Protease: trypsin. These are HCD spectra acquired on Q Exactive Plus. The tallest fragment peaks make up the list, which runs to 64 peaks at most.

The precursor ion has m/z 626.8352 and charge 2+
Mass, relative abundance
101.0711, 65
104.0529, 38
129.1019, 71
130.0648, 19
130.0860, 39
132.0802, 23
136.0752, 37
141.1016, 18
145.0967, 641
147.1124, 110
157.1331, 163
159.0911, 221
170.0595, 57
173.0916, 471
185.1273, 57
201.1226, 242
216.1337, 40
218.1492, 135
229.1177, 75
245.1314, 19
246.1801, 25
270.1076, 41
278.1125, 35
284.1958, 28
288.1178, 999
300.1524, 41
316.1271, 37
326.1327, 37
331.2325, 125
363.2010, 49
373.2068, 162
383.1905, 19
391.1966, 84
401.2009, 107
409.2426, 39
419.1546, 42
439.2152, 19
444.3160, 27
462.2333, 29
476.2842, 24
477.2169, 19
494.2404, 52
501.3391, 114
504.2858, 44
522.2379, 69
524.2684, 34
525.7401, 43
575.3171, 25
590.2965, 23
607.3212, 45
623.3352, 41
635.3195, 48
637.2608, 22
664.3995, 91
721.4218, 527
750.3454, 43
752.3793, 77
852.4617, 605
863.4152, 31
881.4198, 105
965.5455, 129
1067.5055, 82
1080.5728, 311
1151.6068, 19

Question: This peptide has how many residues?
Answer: A total of 12 residues.

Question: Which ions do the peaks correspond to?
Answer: b3 = 288.12, a2 = 145.10, y8 = 852.46, y7 = 721.42, b2 = 173.09, y10 = 1080.57, y2-NH3 = 201.12, a4 = 373.21, y2 = 218.15, y9 = 965.55, y3 = 331.23, y5 = 501.34, y1 = 147.11, b4 = 401.20, y6 = 664.40, internal GYGL = 391.20, internal DI = 229.12, y1-H2O = 129.10, internal ADI = 300.15, b3-H2O = 270.11, y1-NH3 = 130.09, M immonium = 104.05, Y immonium = 136.08, internal GYG = 278.11, internal GLI = 284.20, y4 = 444.32, y11 = 1151.61, internal IM = 245.13, b4-H2O = 383.19

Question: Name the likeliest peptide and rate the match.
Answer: TADIMGYGLIAK
Confidence: 99%
Other contenders: none
Probably co-isolated: ALWEEVDYVK (2+), giving b2 = 185.13, y2 = 246.18, y3 = 409.24, y4 = 524.27, y5 = 623.34, y6 = 752.38, y7 = 881.42, y8 = 1067.51